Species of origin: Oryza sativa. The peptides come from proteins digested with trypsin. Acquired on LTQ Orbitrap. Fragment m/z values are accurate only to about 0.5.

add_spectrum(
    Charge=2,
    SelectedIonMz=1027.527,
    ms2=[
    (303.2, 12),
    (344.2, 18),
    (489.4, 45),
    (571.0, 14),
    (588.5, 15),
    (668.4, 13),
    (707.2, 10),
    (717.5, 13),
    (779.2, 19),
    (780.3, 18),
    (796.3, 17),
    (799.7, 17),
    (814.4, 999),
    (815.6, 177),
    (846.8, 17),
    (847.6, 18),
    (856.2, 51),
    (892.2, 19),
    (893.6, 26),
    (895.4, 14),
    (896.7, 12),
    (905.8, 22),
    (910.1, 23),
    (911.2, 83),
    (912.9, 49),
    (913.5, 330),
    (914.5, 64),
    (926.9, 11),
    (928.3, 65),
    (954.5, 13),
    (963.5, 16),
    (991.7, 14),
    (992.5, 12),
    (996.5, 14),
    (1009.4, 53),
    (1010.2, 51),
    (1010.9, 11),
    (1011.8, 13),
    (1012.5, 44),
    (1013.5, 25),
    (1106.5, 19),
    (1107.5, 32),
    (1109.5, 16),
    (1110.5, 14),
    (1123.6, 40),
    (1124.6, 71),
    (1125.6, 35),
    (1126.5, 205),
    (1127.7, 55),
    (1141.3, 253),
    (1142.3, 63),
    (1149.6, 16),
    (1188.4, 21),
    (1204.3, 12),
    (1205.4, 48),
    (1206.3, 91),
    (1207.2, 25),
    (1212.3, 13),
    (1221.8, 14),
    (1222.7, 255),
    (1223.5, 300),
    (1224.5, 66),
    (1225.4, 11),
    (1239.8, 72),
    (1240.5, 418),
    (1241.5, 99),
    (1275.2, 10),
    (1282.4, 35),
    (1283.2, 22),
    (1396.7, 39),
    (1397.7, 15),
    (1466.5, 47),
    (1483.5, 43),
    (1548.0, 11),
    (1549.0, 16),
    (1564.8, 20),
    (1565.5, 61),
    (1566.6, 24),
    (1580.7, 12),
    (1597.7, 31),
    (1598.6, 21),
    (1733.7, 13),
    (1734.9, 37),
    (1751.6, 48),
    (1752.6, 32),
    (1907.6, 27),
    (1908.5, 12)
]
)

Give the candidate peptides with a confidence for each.
DEVINSNGVNVVPEVWGVK (confidence 99%)

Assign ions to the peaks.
[(489.4, "y4"), (814.4, "y7"), (815.6, "y7 isotope"), (856.2, "y16 2+"), (911.2, "b9-NH3"), (913.5, "y8"), (914.5, "y8 isotope"), (928.3, "b9"), (1012.5, "y9"), (1013.5, "y9 isotope"), (1124.6, "b11-NH3"), (1125.6, "b11-NH3 isotope"), (1126.5, "y10"), (1127.7, "y10 isotope"), (1141.3, "b11"), (1142.3, "b11 isotope"), (1222.7, "b12-H2O"), (1223.5, "b12-NH3"), (1224.5, "b12-NH3 isotope"), (1240.5, "b12"), (1241.5, "b12 isotope"), (1396.7, "y13"), (1397.7, "y13 isotope"), (1466.5, "b14"), (1483.5, "y14"), (1565.5, "b15"), (1566.6, "b15 isotope"), (1597.7, "y15"), (1598.6, "y15 isotope"), (1734.9, "b16-NH3"), (1751.6, "b16"), (1752.6, "b16 isotope")]